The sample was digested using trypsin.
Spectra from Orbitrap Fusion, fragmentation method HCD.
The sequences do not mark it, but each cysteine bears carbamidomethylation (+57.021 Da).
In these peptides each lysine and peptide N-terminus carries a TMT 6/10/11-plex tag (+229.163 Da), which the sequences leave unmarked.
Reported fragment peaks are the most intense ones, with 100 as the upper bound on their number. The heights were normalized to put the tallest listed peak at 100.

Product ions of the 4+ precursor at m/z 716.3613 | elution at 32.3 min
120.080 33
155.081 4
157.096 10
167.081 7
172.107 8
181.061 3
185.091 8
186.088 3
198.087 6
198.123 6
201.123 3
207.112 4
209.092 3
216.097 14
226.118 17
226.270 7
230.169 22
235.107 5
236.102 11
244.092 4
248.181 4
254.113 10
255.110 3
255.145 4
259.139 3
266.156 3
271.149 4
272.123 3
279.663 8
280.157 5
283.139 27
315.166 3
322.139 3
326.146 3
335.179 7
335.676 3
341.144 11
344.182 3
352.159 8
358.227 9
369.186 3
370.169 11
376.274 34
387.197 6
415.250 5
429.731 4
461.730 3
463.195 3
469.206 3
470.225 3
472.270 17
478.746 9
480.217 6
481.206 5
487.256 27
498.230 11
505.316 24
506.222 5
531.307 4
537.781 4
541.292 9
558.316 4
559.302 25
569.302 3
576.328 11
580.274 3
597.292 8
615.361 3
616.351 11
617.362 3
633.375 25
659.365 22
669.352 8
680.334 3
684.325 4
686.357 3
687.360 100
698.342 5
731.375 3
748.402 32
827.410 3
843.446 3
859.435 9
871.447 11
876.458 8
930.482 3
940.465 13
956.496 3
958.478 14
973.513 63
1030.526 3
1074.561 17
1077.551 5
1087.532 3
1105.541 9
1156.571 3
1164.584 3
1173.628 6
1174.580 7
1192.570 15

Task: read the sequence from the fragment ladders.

From precursor m/z 716.3613 and charge 4+, the neutral mass comes to 2861.416 Da.

y fragments, read from the C-terminus, starting with one water and one proton (19.018):
y1 376.274: +357.256 = K(+229.16)
y2 505.316: +129.042 = E
y3 633.375: +128.059 = Q
y4 748.402: +115.027 = D
y5 876.458: +128.056 = Q
y6 973.513: +97.055 = P
y7 1074.561: +101.048 = T
y8 1173.628: +99.067 = V
How far from the last y ion to MH+? 1688.80 = a gap, left open

The b ions, taken from the N-terminus, build up from a proton (1.007):
b1 358.227: +357.220 = Q with the terminal +229.16
b2 415.250: +57.023 = G
b3 472.270: +57.020 = G
b4 559.302: +87.032 = S
b5 687.360: +128.058 = Q
b7 871.447: +184.087 = a gap that could be P + S
b8 958.478: +87.031 = S
b9 1105.541: +147.063 = F
b10 1192.570: +87.029 = S

Given the precursor mass, the b ion at 1192.570 and the y ion at 1173.628 break bonds that are 497.23 apart: a gap, left open

Combined: QGGSQ(184.087 Da)SFS(497.23 Da)VTPQDQEK. These steps give only the mass of each gap.

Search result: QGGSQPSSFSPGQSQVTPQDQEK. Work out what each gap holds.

PS weighs 184.085, for the gap of 184.087.
PGQSQ weighs 497.223, for the gap of 497.23.
Calculated mass 2861.420 Da; observed 2861.416 Da.

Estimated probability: 99%
Annotation:
* 376.274 = y1
* 505.316 = y2
* 633.375 = y3
* 748.402 = y4
* 876.458 = y5
* 973.513 = y6
* 487.256 = y6²⁺
* 1074.561 = y7
* 537.781 = y7²⁺
* 1173.628 = y8
* 358.227 = b1
* 415.250 = b2
* 472.270 = b3
* 559.302 = b4
* 687.360 = b5
* 871.447 = b7
* 958.478 = b8
* 1105.541 = b9
* 1192.570 = b10
* 615.361 = y3-H2O
* 616.351 = y3-NH3
* 731.375 = y4-NH3
* 859.435 = y5-NH3
* 429.731 = y5-H2O²⁺
* 478.746 = y6-NH3²⁺
* 827.410 = y13-NH3²⁺
* 541.292 = b4-H2O
* 669.352 = b5-H2O
* 940.465 = b8-H2O
* 1087.532 = b9-H2O
* 531.307 = a4
* 659.365 = a5
* 843.446 = a7
* 930.482 = a8
* 1077.551 = a9
* 1164.584 = a10
* 155.081 = internal-PG
* 157.096 = internal-PS-CO
* 167.081 = internal-PS-H2O
* 185.091 = internal-PS
* 186.088 = internal-GQ
* 198.087 = internal-SQ-H2O
* 198.123 = internal-QP-CO
* 201.123 = internal-VT
* 207.112 = internal-SF-CO
* 216.097 = internal-SQ
* 226.118 = internal-QP
* 235.107 = internal-SF
* 244.092 = internal-QD
* 254.113 = internal-PSS-H2O
* 272.123 = internal-PSS
* 283.139 = internal-PGQ
* 315.166 = internal-SQV
* 322.139 = internal-SSF
* 341.144 = internal-PQD
* 370.169 = internal-GSQP
* 469.206 = internal-PQDQ
* 498.230 = internal-PGQSQ
* 506.222 = internal-PSSFS
* 120.080 = imm(F)
* 230.169 = whole tag